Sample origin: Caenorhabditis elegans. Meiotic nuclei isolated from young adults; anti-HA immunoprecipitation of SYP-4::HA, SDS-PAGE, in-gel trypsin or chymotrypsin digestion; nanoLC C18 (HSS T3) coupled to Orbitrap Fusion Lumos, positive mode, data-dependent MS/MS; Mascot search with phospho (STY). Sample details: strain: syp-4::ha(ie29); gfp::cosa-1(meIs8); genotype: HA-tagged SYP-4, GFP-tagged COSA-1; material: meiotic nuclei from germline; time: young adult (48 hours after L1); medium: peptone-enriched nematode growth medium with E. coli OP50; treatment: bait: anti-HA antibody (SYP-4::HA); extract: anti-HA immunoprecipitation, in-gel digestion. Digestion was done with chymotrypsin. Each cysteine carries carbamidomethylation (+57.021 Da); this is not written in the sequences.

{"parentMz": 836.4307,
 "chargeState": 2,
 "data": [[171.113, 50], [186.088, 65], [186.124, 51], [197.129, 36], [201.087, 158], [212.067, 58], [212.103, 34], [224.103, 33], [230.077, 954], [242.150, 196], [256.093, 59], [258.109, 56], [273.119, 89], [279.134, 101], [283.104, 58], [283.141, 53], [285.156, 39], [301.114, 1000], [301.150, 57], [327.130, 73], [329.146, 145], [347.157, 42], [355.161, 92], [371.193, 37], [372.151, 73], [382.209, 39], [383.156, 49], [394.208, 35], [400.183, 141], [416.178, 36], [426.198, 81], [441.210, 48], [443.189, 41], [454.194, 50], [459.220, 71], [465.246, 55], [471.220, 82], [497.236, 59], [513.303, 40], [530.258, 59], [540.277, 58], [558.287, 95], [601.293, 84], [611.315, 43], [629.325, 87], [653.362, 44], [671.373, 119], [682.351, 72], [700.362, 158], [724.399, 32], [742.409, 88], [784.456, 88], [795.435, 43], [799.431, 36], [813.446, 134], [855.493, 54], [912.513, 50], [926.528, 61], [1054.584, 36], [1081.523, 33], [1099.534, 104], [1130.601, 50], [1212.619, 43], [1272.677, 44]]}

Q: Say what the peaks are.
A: y3 +QEA at 347.157, y11 at 1130.601, y13 +AA at 1272.677, b2 +DN at 230.077, b3 +A at 301.114, b4 +V at 400.183, b5 +A at 471.220, b12 at 1099.534, b13 +I at 1212.619, y2-H2O at 201.087, y3-H2O at 329.146, b2-H2O at 212.067, b3-H2O at 283.104, b4-NH3 at 383.156, b5-NH3 at 454.194, b12-H2O at 1081.523, a3 at 273.119, internal-AV at 171.113, internal-NA at 186.088, internal-GK at 186.124, internal-LQ at 242.150, internal-QE at 258.109, internal-NAV at 285.156, internal-DGK at 301.150, internal-LQE at 371.193

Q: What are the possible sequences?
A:
  DNAVAAGTDGKVILQEA (0.99)

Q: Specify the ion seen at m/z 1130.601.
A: That's y11 at m/z 1130.601, in other words the last 11 residues (GTDGKVILQEA), charge 1+.

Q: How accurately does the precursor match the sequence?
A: m/z (calc) = 836.4310; error = -0.4 ppm.